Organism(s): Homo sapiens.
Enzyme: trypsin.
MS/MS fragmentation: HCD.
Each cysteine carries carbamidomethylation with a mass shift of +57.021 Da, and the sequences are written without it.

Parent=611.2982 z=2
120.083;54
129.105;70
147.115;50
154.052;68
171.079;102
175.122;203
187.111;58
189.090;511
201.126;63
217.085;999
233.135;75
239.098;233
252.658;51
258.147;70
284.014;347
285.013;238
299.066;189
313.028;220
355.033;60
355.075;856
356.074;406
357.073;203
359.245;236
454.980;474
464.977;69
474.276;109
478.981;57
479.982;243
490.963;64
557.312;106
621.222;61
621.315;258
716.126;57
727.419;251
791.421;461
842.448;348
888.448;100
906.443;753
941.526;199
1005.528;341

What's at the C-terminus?
Arginine, i.e. R.

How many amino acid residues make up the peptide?
It contains 11 residues.

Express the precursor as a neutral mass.
By the relation M = (m/z − 1.00728) × 2, M is 1220.582 Da.

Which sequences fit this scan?
SEVDGLM(ox)DLAR (confident)

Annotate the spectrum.
m/z 175.122: y1 +R
m/z 359.245: y3 +LA
m/z 474.276: y4 +D
m/z 621.315: y5 +M(ox)
m/z 791.421: y7 +GL
m/z 906.443: y8 +D
m/z 1005.528: y9 +V
m/z 217.085: b2 +SE
m/z 557.312: y5-CH4SO
m/z 727.419: y7-CH4SO
m/z 842.448: y8-CH4SO
m/z 888.448: y8-H2O
m/z 941.526: y9-CH4SO
m/z 189.090: a2

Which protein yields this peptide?
Dehydrodolichyl diphosphate synthase complex subunit DHDDS (DHDDS, Q86SQ9), residues 88 to 98.